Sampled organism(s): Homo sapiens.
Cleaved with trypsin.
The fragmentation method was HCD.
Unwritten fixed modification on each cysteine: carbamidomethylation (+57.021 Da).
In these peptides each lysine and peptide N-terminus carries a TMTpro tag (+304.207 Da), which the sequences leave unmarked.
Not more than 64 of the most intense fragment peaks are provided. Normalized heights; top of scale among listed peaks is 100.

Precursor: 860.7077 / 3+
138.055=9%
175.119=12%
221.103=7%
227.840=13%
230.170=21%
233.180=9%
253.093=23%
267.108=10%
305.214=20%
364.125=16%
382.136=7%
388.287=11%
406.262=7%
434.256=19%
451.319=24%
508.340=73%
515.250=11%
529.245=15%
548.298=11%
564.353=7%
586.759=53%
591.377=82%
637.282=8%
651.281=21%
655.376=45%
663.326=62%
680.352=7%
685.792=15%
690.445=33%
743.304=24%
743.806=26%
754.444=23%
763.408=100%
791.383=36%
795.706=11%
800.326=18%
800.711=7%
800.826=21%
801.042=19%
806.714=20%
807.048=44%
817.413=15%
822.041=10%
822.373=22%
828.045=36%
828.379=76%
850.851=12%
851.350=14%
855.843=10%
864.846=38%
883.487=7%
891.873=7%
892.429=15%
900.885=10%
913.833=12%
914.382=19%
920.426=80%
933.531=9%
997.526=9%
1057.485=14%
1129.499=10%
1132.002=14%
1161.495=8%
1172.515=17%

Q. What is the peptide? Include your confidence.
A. ENDQEHDES[Phospho]DNEVM[Oxidation]GK [0.99]

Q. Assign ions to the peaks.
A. 253.093 [internal HD], 267.108 [internal EH], 305.214 [tag ion], 364.125 [internal EHD-H2O], 382.136 [internal EHD], 406.262 [a1], 434.256 [b1], 451.319 [y1], 508.340 [y2], 529.245 [b6++], 548.298 [b2], 586.759 [b7++], 591.377 [y3-CH4SO], 651.281 [b8++], 655.376 [y3], 663.326 [b3], 685.792 [b9-H3PO4++], 690.445 [y4-CH4SO], 743.304 [b10-H3PO4++], 743.806 [b10-H3PO4++ isotope], 754.444 [y4], 791.383 [b4], 800.326 [b11-H3PO4++], 800.826 [b11-H3PO4++ isotope], 828.045 [p-H3PO4+++], 828.379 [p-H3PO4+++ isotope], 864.846 [b12-H3PO4++], 883.487 [y5], 892.429 [a5], 913.833 [b12++], 914.382 [b13-H3PO4++], 920.426 [b5], 933.531 [y6-CH4SO], 997.526 [y6], 1057.485 [b6], 1172.515 [b7]

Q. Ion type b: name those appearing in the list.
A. b1, b2, b3, b4, b5, b6, b7, b8 and b12.

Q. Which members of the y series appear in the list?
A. y1, y2, y3, y4, y5 and y6.